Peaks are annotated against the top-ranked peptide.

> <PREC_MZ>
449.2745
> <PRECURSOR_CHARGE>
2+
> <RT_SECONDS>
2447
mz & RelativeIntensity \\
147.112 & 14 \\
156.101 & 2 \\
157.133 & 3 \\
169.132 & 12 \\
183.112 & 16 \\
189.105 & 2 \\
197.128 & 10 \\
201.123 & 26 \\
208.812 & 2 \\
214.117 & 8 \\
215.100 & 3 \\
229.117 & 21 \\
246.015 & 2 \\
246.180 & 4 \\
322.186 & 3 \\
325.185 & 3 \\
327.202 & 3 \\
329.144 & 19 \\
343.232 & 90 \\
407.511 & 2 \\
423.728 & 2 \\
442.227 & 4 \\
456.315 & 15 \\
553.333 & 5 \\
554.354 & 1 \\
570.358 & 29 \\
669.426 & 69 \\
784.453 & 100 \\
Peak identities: y1 +K = 147.112 | y2 +V = 246.180 | y3 +P = 343.232 | y4 +L = 456.315 | y5 +N = 570.358 | y6 +V = 669.426 | y7 +D = 784.453 | b2 +LD = 229.117 | b4 +VN = 442.227 | y5-NH3 = 553.333 | a2 = 201.123 | internal-PV-CO = 169.132 | internal-PV = 197.128 | internal-VN = 214.117 | internal-DV = 215.100 | internal-NLP = 325.185 | internal-VNL = 327.202 | internal-DVN = 329.144
Likeliest peptide: LDVNLPVK (99%)
Modified residues: none | Calculated monoisotopic mass: 896.5331 Da | Intensity explained: 93% | Backbone bonds with an ion: 7 of 7 | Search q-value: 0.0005 | Neutral mass: 896.534 Da | Peptide ends: one end was not made by the enzyme | Order not fixed by the main ion series: none

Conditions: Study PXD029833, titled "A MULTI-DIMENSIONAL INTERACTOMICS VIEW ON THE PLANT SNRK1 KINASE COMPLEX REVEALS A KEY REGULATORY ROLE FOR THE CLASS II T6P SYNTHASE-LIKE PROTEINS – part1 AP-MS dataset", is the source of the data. The sample was sourced from Arabidopsis thaliana. GSrhino tag affinity purification on IgG magnetic beads from total protein extracts (some with DSP cross-linking or digitonin, or TAP), on-bead or in-solution Trypsin/Lys-C digestion, label-free LC-MS/MS on LTQ Orbitrap Velos or Q Exactive. Proteins were proteolysed with trypsin.